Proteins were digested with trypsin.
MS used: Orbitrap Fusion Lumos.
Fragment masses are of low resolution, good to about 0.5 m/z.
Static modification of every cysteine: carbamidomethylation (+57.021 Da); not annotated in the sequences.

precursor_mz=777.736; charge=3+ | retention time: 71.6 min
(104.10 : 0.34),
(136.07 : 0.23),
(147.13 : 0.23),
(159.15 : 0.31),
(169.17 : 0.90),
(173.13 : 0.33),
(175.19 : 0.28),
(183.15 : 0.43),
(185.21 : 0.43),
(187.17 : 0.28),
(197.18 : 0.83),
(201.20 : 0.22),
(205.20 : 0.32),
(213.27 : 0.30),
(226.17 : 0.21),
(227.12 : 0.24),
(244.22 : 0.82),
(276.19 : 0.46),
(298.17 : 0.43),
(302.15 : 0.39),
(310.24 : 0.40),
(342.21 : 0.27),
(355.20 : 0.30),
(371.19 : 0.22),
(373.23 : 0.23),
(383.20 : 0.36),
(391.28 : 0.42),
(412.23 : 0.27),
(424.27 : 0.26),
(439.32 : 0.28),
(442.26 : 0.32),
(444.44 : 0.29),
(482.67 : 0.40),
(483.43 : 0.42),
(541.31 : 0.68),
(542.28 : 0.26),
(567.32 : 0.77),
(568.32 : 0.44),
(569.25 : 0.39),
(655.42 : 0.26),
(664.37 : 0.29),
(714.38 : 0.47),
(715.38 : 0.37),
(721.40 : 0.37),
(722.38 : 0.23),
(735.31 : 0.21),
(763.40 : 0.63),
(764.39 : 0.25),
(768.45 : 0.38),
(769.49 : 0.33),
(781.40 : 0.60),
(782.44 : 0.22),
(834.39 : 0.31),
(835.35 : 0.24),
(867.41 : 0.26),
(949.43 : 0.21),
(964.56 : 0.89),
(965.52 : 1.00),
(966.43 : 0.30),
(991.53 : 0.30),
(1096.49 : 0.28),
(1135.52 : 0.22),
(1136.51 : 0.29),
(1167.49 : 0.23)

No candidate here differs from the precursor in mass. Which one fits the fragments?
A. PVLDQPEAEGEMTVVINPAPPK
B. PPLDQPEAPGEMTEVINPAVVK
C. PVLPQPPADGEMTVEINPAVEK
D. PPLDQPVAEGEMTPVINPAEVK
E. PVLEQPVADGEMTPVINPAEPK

E, namely PVLEQPVADGEMTPVINPAEPK. Compare the matched b and y ions: 6 for A, 3 for B, 4 for C, 4 for D and 20 for E.

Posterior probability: 0.99
What each peak is: 169.17 is a2 | 964.56 is y9 | 197.18 is b2 | 244.22 is y2 | 567.32 is b5 | 541.31 is y5 | 763.40 is b7 | 310.24 is b3 | 768.45 is y7 | 104.10 is imm. M | 834.39 is y16 2+ or b8 | 664.37 is b6 | 187.17 is y3 2+ | 439.32 is b4 | 542.28 is y5 M+1 | 867.41 is y8 | 655.42 is y6 | 764.39 is b7 M+1 | 227.12 is y2-NH3 | 373.23 is y3 | 147.13 is y1 | 1135.52 is b11 | 226.17 is y2-H2O | 949.43 is b9